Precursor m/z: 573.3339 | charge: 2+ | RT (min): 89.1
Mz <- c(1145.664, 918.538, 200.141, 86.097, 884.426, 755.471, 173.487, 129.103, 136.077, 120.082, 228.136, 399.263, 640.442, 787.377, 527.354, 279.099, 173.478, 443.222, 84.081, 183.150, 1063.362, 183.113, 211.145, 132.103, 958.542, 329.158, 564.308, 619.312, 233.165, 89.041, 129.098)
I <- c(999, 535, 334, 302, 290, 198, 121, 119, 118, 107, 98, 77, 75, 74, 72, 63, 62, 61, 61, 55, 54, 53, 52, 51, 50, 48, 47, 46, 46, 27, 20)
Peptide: NLYDLKPLGL
Estimated probability: 99%
PTMs: none | Elemental formula: C54H88N12O15 | Calculated monoisotopic mass: 1144.6492 Da | Intensity explained: 73% | Source protein: Cation-independent mannose-6-phosphate receptor (IGF2R, P11717) | Stretches of unproven order: N1-L2, P7-G9
Fragment annotation:
K-NH3 immonium 84.08
L/I immonium 86.10
y1 132.10
Y immonium 136.08
internal PL-CO 183.15
a2 200.14
internal PL 211.15
b2 228.14
internal YD 279.10
y4 399.26
y5 527.35
b5 619.31
y6 640.44
y7 755.47
y8 918.54
parent 1145.66

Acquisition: The origin of the sample is Homo sapiens. Sample conditions: run type: fraction series; strain: SK-N-MC expressing HLA-A*02:01; material: cells; health: Ewing sarcoma; treatment: untreated; extract: HLA class I peptides (bb7.2 immunoprecipitation); fraction: 4. Prep note: protease digestion skipped. These spectra were measured on Orbitrap Fusion.